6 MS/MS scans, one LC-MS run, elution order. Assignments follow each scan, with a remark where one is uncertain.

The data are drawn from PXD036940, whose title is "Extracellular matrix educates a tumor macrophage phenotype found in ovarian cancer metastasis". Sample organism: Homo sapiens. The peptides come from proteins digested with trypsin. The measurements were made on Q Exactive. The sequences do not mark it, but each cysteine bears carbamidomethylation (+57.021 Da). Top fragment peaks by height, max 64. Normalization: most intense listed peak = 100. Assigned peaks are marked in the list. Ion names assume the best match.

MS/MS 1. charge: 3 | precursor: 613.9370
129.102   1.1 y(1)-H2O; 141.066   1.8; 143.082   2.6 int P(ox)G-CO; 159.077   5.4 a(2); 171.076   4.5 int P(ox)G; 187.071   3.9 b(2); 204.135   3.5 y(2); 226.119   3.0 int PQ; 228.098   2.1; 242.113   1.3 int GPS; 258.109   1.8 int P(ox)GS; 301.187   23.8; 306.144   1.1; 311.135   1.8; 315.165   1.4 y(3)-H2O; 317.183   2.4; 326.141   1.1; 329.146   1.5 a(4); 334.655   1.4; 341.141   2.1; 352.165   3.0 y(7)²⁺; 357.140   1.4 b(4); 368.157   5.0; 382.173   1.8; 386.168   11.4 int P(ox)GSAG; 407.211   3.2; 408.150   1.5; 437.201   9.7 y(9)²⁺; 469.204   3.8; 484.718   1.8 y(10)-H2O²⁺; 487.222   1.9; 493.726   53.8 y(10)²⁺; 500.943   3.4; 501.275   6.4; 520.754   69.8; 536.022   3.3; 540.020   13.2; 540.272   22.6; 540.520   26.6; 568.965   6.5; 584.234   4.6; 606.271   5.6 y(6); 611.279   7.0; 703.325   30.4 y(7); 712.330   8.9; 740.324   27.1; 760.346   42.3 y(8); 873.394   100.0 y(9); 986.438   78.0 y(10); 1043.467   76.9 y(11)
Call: GEP(ox)GSAGPQGP(ox)P(ox)GPSGEEGK (0.40); alternatively other (0.60)

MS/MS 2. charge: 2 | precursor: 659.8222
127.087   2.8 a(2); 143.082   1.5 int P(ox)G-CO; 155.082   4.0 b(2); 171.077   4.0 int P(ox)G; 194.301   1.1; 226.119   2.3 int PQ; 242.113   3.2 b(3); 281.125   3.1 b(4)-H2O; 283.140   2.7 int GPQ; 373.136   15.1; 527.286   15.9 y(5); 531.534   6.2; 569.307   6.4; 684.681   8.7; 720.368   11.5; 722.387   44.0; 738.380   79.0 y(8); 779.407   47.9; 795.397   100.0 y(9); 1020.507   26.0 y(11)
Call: GPSGPQGPGGPP(ox)GP(ox)K (0.15); alternatively GPSGPQGPGGP(ox)P(ox)GPK (0.15); alternatively other (0.70)
Positional isomers that this scan does not fully resolve.

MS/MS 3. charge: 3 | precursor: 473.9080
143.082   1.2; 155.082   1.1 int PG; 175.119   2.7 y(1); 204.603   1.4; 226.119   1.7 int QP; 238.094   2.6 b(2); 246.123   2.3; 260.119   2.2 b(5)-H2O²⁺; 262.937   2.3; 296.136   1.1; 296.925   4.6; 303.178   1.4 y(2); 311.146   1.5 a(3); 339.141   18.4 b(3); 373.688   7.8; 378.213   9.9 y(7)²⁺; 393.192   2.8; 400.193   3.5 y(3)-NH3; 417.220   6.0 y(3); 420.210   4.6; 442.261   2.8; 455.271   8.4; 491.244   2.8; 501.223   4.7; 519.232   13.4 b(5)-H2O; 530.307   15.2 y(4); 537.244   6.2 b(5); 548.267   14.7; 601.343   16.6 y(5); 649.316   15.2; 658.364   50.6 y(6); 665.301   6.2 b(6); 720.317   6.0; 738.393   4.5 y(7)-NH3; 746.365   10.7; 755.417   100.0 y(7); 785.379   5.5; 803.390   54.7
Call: (carb)-GHTPTQPGALNQR (0.85); alternatively other (0.15)
Error: +0.5 ppm; Matched intensity: 63%; Backbone bonds with an ion: 10 of 12; Order not shown by the fragments: G1-H2, P4-T5

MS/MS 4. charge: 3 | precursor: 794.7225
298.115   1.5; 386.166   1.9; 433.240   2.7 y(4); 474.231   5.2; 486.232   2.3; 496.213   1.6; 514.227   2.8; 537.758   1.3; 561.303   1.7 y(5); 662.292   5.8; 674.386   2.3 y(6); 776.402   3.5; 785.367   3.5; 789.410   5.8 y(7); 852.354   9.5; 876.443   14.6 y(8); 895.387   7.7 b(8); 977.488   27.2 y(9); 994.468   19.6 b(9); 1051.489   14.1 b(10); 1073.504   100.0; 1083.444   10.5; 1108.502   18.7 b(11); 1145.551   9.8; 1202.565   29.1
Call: N(deam)NATVHEQVGGPSLTSDLQAQSK (0.50); alternatively NN(deam)ATVHEQVGGPSLTSDLQAQSK (0.25); alternatively NNATVHEQ(deam)VGGPSLTSDLQAQSK (0.10)
Positional isomers that this scan does not fully resolve.

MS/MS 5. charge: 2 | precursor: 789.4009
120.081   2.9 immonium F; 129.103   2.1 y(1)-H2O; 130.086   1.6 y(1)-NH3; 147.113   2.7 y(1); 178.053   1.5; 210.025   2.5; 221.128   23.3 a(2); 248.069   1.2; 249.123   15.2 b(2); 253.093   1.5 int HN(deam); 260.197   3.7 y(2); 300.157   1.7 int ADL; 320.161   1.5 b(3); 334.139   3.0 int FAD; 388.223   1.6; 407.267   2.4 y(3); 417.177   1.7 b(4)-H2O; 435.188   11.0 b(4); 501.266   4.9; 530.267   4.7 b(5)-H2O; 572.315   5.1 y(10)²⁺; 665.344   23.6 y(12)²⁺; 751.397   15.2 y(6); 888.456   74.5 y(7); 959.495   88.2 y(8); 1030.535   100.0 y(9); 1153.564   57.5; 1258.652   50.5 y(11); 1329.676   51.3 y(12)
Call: TFADLAAHN(deam)QTFLK (0.55); alternatively TFADLAAHNQ(deam)TFLK (0.40)
Positional isomers that this scan does not fully resolve.

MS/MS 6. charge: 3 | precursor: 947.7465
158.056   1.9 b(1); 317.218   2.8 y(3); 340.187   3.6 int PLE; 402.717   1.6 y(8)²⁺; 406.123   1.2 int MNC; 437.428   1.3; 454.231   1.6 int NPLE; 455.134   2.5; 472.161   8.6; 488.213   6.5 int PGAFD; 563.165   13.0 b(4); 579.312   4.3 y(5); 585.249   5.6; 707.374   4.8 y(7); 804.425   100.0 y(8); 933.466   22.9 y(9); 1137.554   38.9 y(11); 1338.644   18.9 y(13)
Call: (carb)-NMNCIEMGGNPLENSGFEPGAFDGLK (0.40); alternatively other (0.60)